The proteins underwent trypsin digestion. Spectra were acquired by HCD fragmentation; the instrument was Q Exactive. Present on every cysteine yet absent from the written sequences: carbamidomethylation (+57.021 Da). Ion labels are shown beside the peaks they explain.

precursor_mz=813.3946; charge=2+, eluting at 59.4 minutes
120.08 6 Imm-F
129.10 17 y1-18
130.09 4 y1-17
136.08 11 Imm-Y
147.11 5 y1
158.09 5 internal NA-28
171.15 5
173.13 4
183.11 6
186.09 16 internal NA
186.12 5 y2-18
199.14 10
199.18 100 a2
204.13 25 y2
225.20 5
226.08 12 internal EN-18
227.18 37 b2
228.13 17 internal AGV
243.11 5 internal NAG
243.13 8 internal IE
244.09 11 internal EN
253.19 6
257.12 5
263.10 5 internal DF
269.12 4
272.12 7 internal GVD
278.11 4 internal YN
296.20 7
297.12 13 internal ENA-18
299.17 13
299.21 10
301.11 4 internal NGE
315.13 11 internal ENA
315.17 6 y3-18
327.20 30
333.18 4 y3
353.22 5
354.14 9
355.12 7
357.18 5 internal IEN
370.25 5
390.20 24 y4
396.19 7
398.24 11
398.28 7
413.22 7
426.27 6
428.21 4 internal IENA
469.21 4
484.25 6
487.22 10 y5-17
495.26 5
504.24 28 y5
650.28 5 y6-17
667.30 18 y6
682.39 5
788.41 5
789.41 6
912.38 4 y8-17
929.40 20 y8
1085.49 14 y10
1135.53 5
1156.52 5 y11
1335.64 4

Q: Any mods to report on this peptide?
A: No, none.

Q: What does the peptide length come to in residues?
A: Residue count: 15.

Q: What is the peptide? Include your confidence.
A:
1) LIENAGVDFYNGEGK 99%